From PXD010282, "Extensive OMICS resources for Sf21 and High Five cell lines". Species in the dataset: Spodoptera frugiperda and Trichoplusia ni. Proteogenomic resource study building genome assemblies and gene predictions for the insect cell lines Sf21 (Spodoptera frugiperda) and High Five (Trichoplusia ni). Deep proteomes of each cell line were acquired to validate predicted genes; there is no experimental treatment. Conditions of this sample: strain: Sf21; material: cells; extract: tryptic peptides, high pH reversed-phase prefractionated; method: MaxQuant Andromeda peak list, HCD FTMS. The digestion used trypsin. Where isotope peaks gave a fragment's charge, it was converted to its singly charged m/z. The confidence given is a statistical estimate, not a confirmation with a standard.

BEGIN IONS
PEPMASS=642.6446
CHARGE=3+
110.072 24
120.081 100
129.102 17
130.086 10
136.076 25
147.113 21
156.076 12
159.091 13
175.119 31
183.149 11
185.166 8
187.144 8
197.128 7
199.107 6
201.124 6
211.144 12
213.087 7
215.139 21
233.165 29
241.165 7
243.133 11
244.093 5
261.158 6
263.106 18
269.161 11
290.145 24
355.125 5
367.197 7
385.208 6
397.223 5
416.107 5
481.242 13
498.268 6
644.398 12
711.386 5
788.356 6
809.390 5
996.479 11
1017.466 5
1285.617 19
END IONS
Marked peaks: 110.07 -> imm. H, 120.08 -> imm. F, 129.10 -> y1-18, 130.09 -> y1-17, 136.08 -> imm. Y, 147.11 -> y1, 159.09 -> imm. W, 215.14 -> int LE-28, 233.17 -> a2, 243.13 -> int LE, 244.09 -> int EN, 261.16 -> b2, 788.36 -> b13-18^2+, 809.39 -> y6
Peptide call: FLEENLAHYFNNTWK
Confidence: 60%
Precursor neutral mass: 1924.912 Da